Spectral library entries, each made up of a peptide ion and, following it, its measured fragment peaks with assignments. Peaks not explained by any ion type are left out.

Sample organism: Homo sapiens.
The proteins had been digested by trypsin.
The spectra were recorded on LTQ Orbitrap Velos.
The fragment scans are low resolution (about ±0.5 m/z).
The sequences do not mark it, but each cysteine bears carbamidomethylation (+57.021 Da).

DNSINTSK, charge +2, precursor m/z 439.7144
- 212.1 = 13 (b2-H2O+)
- 213.0 = 16 (b2-NH3+)
- 230.1 = 47 (b2+)
- 234.1 = 12 (y2+)
- 299.2 = 11 (b3-H2O+)
- 335.2 = 21 (y3+)
- 449.2 = 72 (y4+)
- 450.3 = 16 (y4+ M+1)
- 544.3 = 10 (y5-H2O+ or b5+)
- 562.3 = 30 (y5+)
- 649.3 = 100 (y6+)
- 650.5 = 11 (y6+ M+1)
ID confidence: 99%

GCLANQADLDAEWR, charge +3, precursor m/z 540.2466
- 331.2 = 23 (b3+)
- 358.1 = 34 (b7++)
- 361.3 = 25 (y2+)
- 395.4 = 33 (y6++)
- 402.2 = 53 (b4+)
- 452.6 = 17 (y7++)
- 472.4 = 54 (b9++)
- 488.5 = 25 (y8++)
- 490.3 = 61 (y3+)
- 491.3 = 21 (y3+ M+1)
- 499.2 = 13 (b5-NH3+)
- 556.5 = 20 (b11-H2O++)
- 561.4 = 81 (y4+)
- 562.4 = 28 (y4+ M+1)
- 609.4 = 68 (y10++)
- 627.3 = 14 (b6-NH3+)
- 658.4 = 24 (y5-H2O+)
- 676.3 = 100 (y5+)
- 677.3 = 54 (y5+ M+1)
- 701.3 = 17 (y12++)
- 789.4 = 23 (y6+)
- 830.3 = 38 (b8+)
- 904.5 = 37 (y7+)
- 905.5 = 15 (y7+ M+1)
ID confidence: 99%